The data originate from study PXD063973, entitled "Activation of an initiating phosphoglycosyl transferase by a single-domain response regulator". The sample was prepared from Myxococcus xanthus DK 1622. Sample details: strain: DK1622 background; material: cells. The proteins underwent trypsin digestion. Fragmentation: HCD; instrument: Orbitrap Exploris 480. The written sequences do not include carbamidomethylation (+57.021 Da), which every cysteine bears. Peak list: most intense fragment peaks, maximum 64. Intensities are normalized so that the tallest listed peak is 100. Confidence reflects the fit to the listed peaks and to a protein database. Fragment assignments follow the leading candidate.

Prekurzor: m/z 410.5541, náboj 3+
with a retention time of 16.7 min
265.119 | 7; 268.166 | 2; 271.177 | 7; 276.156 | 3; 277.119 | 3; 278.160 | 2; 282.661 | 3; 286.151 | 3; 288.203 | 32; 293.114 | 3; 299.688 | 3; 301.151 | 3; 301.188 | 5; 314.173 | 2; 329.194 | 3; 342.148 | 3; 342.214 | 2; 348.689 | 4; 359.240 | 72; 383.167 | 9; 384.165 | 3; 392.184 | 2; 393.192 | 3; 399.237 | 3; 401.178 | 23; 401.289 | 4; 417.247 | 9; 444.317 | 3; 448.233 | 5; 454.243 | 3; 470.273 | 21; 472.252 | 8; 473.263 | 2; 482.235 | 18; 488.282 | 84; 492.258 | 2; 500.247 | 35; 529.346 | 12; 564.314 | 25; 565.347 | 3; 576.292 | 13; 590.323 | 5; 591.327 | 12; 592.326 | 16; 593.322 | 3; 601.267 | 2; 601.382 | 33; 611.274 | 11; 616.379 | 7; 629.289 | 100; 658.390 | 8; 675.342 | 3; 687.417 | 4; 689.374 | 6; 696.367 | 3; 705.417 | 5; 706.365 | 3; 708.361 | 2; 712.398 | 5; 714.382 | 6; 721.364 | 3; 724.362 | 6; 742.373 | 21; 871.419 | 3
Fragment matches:
y2 +IR	288.203
y3 +A	359.240
y4 +E	488.282
y5^2 +L	301.188
b2 +ER	286.151
b3 +D	401.178
b4 +V	500.247
b5 +E	629.289
b6 +L	742.373
b7 +E	871.419
y2-NH3	271.177
y3-NH3	342.214
y4-H2O	470.273
y6-H2O	712.398
b3-H2O	383.167
b4-H2O	482.235
b5-H2O	611.274
b6-H2O	724.362
a4	472.252
a6	714.382
internal LEA	314.173
Ranked matches:
- ERDVELEAIR (prob. 99%)
Mods: none | Chemical formula: C51H88N16O19 | Explained intensity: 66% | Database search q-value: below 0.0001 | Protein: Inner membrane protein YqiK (MXAN_3571, Q1D6G2) | Observed mass: 1228.640 Da | Order not shown by the fragments: E1-R2, I9-R10